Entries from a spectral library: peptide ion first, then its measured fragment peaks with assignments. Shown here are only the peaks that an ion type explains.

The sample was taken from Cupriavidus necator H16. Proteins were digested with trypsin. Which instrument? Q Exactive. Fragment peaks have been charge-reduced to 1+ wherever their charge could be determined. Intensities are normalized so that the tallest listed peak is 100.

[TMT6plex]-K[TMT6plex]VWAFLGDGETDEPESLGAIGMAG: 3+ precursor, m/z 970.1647
102.06 ... 4 <imm. E>
104.05 ... 5 <imm. M>
120.08 ... 2 <imm. F>
147.08 ... 6 <y(2)>
159.09 ... 1 <imm. W>
161.07 ... 3 <internal GM-CO>
171.11 ... 3 <internal LG>
173.13 ... 2 <internal SL-CO>
175.09 ... 1 <internal MA-CO>
187.07 ... 1 <internal GE>
189.07 ... 4 <internal GM>
199.07 ... 2 <internal TD-H2O>
199.11 ... 5 <internal EP-CO>
201.12 ... 2 <internal SL>
203.09 ... 2 <internal MA>
209.09 ... 3 <internal EP-H2O>
217.08 ... 3 <internal TD>
227.10 ... 15 <internal EP>
230.17 ... 6 <tag ion>
242.15 ... 2 <internal LGA>
245.08 ... 2 <internal DE>
258.15 ... 3 <internal SLG>
260.11 ... 2 <y(3)-H2O>
278.12 ... 3 <y(3)>
286.14 ... 3 <internal LGD>
296.13 ... 20 <internal PES-H2O>
302.15 ... 2 <internal IGM>
314.14 ... 10 <internal PES>
317.13 ... 1 <y(4)-H2O>
329.18 ... 1 <internal SLGA>
346.13 ... 1 <internal ETD>
373.19 ... 1 <internal AIGM>
448.22 ... 2 <y(5)>
484.24 ... 3 <internal PESLG>
587.43 ... 5 <b(1)>
658.50 ... 1 <a(2)>
686.50 ... 6 <b(2)>
822.97 ... 2 <b(11)-H2O 2+>
872.58 ... 12 <b(3)>
915.62 ... 3 <a(4)>
943.61 ... 14 <b(4)>
1090.68 ... 26 <b(5)>
1175.77 ... 2 <a(6)>
1203.77 ... 22 <b(6)>
1260.79 ... 7 <b(7)>
1375.82 ... 45 <b(8)>
1432.84 ... 10 <b(9)>
1533.88 ... 5 <a(10)>
1561.88 ... 30 <b(10)>
1662.93 ... 11 <b(11)>
1759.94 ... 12 <b(12)-H2O>
1777.96 ... 54 <b(12)>
1879.00 ... 10 <a(13)>
1888.98 ... 9 <b(13)-H2O>
1907.00 ... 100 <b(13)>
2133.10 ... 9 <b(15)>
2202.12 ... 11 <b(16)-H2O>
2220.12 ... 5 <b(16)>
2390.22 ... 5 <b(18)>
Confidence in the match: confident, 99%